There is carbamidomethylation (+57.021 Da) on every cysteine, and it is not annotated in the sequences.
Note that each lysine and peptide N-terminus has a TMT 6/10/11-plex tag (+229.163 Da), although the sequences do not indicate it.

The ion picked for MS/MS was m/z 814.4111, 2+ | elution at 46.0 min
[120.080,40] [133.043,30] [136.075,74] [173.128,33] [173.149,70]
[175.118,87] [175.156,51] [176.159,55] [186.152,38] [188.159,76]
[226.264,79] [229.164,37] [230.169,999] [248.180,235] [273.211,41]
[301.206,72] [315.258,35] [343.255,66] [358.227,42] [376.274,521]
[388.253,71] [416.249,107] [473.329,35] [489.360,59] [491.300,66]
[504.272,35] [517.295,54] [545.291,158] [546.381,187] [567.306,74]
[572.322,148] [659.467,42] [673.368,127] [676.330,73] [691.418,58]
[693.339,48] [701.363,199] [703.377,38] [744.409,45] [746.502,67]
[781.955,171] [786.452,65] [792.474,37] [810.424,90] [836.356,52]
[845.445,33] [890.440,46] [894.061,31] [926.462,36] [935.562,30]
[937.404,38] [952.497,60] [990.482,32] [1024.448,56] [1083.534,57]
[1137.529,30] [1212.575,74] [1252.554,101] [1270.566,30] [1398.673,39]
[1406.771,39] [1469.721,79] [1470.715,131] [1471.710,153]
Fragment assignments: 376.274 is y1, 491.300 is y2, 691.418 is y4, 792.474 is y5, 952.497 is y6, 1083.534 is y7, 1212.575 is y8, 416.249 is b1, 545.291 is b2, 676.330 is b3, 836.356 is b4, 937.404 is b5, 1024.448 is b6, 1137.529 is b7, 1252.554 is b8, 388.253 is a1, 517.295 is a2, 133.043 is imm C(cam), 230.169 is cleaved tag
Top candidate: WEMCTSIDK
Est. probability: 0.99
Mods: only the fixed ones
Calculated monoisotopic mass: 1626.8151 Da
From protein: Tissue alpha-L-fucosidase (FUCA1, P04066)
Taxon: Homo sapiens
Measured neutral mass: 1626.808 Da

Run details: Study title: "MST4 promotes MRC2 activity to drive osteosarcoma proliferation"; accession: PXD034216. The sample analysed here came from Homo sapiens. Recorded for this sample: strain: SaOS-2; material: osteosarcoma cells; tmt mix: MST4 overexpression and empty vector control, three replicates each. The proteins had been digested by trypsin. Fragmentation was carried out by HCD, with Orbitrap Fusion as the instrument.